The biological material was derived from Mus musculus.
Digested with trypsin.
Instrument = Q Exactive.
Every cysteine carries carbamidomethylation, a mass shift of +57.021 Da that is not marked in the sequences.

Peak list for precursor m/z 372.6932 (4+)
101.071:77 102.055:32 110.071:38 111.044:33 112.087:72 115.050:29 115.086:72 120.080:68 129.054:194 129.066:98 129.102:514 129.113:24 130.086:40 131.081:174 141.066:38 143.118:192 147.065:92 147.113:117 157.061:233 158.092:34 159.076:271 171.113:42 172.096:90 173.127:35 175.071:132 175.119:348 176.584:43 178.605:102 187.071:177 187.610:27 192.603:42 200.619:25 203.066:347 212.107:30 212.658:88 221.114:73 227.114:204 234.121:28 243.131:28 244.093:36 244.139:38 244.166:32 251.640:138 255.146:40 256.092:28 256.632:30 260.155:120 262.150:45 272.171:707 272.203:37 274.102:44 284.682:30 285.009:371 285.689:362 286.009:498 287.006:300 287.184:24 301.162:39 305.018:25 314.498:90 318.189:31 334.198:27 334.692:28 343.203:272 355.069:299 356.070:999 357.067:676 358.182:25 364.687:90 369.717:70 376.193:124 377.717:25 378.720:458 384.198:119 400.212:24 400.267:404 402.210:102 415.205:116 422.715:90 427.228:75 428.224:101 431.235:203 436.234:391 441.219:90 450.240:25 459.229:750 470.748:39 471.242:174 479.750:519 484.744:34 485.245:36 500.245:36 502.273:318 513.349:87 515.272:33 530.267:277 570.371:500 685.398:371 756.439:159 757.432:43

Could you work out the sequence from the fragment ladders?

The neutral mass calculated from the precursor m/z 372.6932 and charge 4+ is 1486.744 Da.

y ladder as read from the C-terminus, with water plus a proton (19.018) as the base:
y1 175.119: +156.101 = R
y2 272.171: +97.052 = P
y3 400.267: +128.096 = K
y4 513.349: +113.082 = L/I
y5 570.371: +57.022 = G
y6 685.398: +115.027 = D
y7 756.439: +71.041 = A
Between the last y ion and the whole peptide (MH+): 731.31 = unidentified residues

b series, read from the N-terminus, beginning at a proton (1.007):
b2 244.139: +243.132 = a gap that fits D + K, or R + S (order open)
b3 301.162: +57.023 = G
b4 402.210: +101.048 = T
b5 459.229: +57.019 = G
b6 530.267: +71.038 = A

b 530.267 plus y 756.439 differs from the neutral mass plus two protons by 202.05 = a gap that fits D + S (order open)

Sequence with mass gaps: (243.132 Da)GTGA(202.05 Da)ADGLKPR. Any L could be I.

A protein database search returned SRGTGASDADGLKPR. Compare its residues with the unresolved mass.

243.132 = SR (calculated 243.133)
202.05 = SD (calculated 202.059)
Peptide mass: 1486.749 Da (calculated).

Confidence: 0.99
Assignments: 101.071 (internal-GA-CO); 112.087 (imm. R-NH3); 129.066 (internal-GA); 129.113 (imm. R); 131.081 (internal-GT-CO); 141.066 (internal-GT-H2O); 143.118 (internal-GL-CO); 158.092 (y1-NH3); 159.076 (internal-GT); 171.113 (internal-GL); 175.071 (internal-SD-CO); 175.119 (y1); 187.071 (internal-DA); 192.603 (b4-H2O 2+); 203.066 (internal-SD); 221.114 (b5-H2O 2+); 227.114 (b2-NH3); 244.093 (internal-ADG); 244.139 (b2); 255.146 (y2-NH3); 256.092 (internal-ASD-H2O); 256.632 (b6-H2O 2+); 272.171 (y2); 274.102 (internal-ASD); 285.689 (y5 2+); 301.162 (b3); 334.198 (y6-H2O 2+); 334.692 (y6-NH3 2+); 343.203 (y6 2+); 369.717 (y7-H2O 2+); 378.720 (y7 2+); 384.198 (b4-H2O); 400.267 (y3); 402.210 (b4); 427.228 (y8-H2O 2+); 431.235 (a5); 436.234 (y8 2+); 441.219 (b5-H2O); 459.229 (b5); 470.748 (y9-H2O 2+); 471.242 (y9-NH3 2+); 479.750 (y9 2+); 502.273 (a6); 513.349 (y4); 515.272 (y10 2+); 530.267 (b6); 570.371 (y5); 685.398 (y6); 756.439 (y7)